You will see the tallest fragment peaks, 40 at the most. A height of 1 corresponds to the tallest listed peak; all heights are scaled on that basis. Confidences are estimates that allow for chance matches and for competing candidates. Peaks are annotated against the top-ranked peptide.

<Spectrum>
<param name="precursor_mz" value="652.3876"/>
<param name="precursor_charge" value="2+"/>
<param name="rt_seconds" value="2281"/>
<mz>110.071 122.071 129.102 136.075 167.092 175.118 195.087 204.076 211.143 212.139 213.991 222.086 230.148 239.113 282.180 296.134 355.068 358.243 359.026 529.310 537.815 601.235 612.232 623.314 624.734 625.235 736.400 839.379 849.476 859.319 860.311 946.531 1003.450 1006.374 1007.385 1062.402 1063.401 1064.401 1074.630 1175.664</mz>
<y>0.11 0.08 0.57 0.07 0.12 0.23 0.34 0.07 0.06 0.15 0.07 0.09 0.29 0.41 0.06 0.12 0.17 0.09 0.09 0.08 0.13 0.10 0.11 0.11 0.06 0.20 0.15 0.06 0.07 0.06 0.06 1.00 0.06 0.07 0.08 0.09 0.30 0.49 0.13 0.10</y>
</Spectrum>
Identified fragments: y(1) = 175.118; y(5) = 623.314; y(6) = 736.400; y(7) = 849.476; y(8) = 946.531; y(9) = 1074.630; y(9)^2 = 537.815; y(10) = 1175.664; b(2) = 230.148; b(3) = 358.243; y(9)-17^2 = 529.310; b(2)-18 = 212.139
Assignment: KTKPIIFVSDR (99%)
Modified residues: none
Monoisotopic mass: 1302.7660 Da
Precursor error: -4.1 ppm
Backbone bonds with an ion: 7 of 10
Protein's organism: Homo sapiens
Neutral mass: 1302.761 Da
Order not fixed by the main ion series: F7-D10

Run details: Organism of origin: Homo sapiens. The enzyme used for digestion was trypsin. Fragmentation: HCD.